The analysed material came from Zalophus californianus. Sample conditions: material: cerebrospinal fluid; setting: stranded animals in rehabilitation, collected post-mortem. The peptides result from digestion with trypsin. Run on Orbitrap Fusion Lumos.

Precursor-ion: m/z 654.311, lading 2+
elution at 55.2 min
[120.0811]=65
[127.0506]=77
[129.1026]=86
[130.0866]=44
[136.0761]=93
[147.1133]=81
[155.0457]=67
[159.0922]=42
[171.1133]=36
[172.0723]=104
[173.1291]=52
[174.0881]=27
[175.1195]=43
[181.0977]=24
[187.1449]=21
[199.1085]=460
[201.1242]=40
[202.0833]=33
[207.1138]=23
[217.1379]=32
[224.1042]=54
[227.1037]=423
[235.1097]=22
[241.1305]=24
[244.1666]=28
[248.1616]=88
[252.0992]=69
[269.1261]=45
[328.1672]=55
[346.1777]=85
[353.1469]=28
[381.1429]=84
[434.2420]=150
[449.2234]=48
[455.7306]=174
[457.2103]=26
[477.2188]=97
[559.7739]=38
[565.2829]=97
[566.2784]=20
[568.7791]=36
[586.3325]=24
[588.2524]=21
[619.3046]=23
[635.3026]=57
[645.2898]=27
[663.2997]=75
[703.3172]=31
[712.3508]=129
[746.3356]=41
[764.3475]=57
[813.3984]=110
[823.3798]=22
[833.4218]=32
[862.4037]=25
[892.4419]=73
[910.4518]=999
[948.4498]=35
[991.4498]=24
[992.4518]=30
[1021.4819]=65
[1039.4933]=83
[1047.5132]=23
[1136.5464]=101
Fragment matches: 120.08 imm F; 129.10 y1-H2O; 130.09 y1-NH3; 147.11 y1; 155.05 b2-NH3; 159.09 imm W; 171.11 internal-PT-CO; 172.07 b2; 181.10 internal-PT-H2O; 199.11 internal-PT; 227.10 internal-PE; 241.13 a3; 248.16 y2; 252.10 b3-NH3; 269.13 b3; 328.17 internal-PTF-H2O; 346.18 internal-PTF; 381.14 b4-NH3; 434.24 y3; 455.73 y7++; 477.22 internal-PTFM; 559.77 y9-H2O++; 565.28 y4; 568.78 y9++; 663.30 internal-PTFMW; 703.32 internal-PEPTFM; 712.35 y5; 764.35 internal-PTFMWT; 813.40 y6; 892.44 y7-H2O; 910.45 y7; 1021.48 y8-H2O; 1039.49 y8; 1136.55 y9
Candidates:
1. GNPEPTFMWTK [0.99]
Calculated mass: 1306.6016 Da
Matched intensity: 80%
Bond coverage: 9 of 10
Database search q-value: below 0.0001
Species: Zalophus californianus